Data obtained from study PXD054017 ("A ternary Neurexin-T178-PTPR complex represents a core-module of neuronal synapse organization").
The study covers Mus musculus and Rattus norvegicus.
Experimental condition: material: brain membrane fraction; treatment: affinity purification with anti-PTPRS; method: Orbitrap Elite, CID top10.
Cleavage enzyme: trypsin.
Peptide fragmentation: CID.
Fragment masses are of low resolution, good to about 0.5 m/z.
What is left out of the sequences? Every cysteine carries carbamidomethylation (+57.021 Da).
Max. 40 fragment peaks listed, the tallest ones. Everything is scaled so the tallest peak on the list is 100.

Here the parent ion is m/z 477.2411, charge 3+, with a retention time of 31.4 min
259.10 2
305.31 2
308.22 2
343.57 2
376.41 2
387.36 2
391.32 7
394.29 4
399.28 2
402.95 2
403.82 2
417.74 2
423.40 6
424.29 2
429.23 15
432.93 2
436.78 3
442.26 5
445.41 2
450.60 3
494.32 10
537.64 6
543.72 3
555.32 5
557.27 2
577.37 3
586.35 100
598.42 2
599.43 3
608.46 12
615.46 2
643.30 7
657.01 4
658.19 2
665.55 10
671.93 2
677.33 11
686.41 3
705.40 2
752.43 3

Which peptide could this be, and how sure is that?
1) SGNPSSLGDIGNRR - very high

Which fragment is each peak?
259.10 [b3] | 394.29 [y7++] | 429.23 [y12+++] | 445.41 [y3] | 494.32 [y9++] | 586.35 [y11++] | 615.46 [y5] | 671.93 [y13++]

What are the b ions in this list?
b3.

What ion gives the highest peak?
At m/z 586.35 the ion is y11++, which denotes the last 11 residues (PSSLGDIGNRR), charge 2+.